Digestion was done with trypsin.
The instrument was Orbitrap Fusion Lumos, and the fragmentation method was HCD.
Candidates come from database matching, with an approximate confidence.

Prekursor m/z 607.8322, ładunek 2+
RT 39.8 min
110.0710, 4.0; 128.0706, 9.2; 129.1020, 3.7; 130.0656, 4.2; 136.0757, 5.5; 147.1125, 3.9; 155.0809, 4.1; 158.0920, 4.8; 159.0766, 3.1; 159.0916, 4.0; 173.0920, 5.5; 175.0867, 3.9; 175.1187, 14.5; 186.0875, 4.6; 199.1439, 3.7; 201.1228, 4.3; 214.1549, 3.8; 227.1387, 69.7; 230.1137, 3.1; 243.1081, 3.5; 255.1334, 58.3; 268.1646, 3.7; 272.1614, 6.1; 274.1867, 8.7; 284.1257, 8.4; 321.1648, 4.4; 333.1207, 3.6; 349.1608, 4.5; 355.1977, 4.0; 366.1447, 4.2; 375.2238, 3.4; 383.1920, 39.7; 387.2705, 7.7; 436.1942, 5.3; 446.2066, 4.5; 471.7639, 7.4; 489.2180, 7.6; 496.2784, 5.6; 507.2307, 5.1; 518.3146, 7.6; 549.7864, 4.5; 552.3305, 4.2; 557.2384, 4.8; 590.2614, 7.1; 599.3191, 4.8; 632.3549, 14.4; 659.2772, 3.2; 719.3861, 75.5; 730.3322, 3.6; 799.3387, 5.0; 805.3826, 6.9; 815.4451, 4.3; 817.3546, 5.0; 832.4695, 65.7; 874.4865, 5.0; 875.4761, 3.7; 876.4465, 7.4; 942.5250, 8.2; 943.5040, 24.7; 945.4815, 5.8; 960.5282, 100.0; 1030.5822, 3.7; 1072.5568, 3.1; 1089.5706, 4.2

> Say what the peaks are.
158.0920 y1-17; 175.1187 y1; 201.1228 internal LS; 227.1387 a2; 255.1334 b2; 274.1867 y2; 333.1207 internal SNM; 355.1977 a3; 383.1920 b3; 387.2705 y3; 446.2066 internal LSNM; 471.7639 y8-18^2+; 496.2784 b4; 518.3146 y4; 599.3191 p-17^2+; 632.3549 y5; 719.3861 y6; 815.4451 y7-17; 832.4695 y7; 942.5250 y8-18; 943.5040 y8-17; 960.5282 y8; 1089.5706 y9

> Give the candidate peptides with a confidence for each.
(+26)-VEQLSNMIVR
Reliability: 85%
Other candidates: anything else [15%]

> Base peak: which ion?
The signal at m/z 960.5282 is annotated y8: the last 8 residues (QLSNMIVR), charge 1+.

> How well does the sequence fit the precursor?
Expected m/z 607.8317; deviation +0.8 ppm.

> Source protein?
Transforming growth factor beta-1 proprotein (Tgfb1, P04202), residues 376 to 385.

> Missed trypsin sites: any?
Zero missed sites.